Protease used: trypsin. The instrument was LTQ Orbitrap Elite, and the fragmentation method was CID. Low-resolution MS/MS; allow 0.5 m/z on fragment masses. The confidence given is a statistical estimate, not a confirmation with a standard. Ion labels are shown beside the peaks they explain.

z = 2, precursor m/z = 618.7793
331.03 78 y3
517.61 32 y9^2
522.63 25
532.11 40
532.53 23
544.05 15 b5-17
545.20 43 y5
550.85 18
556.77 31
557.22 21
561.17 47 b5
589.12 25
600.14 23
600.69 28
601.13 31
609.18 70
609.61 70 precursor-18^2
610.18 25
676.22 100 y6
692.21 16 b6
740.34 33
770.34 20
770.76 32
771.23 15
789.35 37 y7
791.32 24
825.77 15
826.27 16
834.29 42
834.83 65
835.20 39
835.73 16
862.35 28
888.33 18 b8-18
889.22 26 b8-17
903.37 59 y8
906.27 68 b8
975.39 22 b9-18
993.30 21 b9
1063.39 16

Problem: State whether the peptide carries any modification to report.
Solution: Negative.

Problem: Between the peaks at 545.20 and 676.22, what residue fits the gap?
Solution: Spacing 131.02 -> methionine (M), residue mass 131.04.

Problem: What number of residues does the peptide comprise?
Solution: It has 11 residues.

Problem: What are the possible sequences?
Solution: DSMNLMDVSPK
Reliability: high
Runners-up: n/a

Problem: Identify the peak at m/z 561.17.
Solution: m/z 561.17 is labelled b5, which refers to the first 5 residues (DSMNL), charge 1+.